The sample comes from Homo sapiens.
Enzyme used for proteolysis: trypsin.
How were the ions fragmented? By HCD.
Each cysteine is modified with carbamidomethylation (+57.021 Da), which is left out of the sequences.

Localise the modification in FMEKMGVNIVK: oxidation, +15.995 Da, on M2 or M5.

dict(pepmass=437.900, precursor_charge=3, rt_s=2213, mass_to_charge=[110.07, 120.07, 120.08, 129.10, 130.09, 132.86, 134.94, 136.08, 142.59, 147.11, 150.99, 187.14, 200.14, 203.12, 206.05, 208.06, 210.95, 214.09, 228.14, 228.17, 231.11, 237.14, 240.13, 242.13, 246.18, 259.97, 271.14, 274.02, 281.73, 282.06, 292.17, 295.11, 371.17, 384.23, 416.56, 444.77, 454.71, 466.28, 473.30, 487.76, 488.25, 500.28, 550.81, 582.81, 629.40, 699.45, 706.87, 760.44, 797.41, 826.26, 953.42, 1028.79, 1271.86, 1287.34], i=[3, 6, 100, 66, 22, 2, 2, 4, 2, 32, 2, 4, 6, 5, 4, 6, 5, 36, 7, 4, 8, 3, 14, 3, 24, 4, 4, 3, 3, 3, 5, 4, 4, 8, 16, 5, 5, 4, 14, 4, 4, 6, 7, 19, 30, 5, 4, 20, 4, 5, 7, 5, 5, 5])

There is a fit between b2 at 295.11, y8(2+) at 444.77 and y7 at 760.44 and M2, and none between b2 at 295.11, y8(2+) at 444.77 and y7 at 760.44 and M5. The modification is located at M2, i.e. FM(+15.99)EKMGVNIVK.

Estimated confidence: 99%
Assigned peaks: 147.11 is y1 +K; 246.18 is y2 +V; 473.30 is y4 +NI; 629.40 is y6 +GV; 760.44 is y7 +M; 444.77 is y8(2+) +K; 582.81 is y10(2+) +M(+15.99)E; 295.11 is b2 +FM(+15.99); 953.42 is b8; 129.10 is y1-H2O; 130.09 is y1-NH3; 228.17 is y2-H2O; 500.28 is y9-H2O(2+); 550.81 is y10-CH4SO(2+); 231.11 is b2-CH4SO; 488.25 is b4-CH4SO; 416.56 is precursor-CH4SO(3+); 200.14 is int NI-CO; 228.14 is int NI; 271.14 is int GVN; 384.23 is int GVNI; 120.08 is Imm-F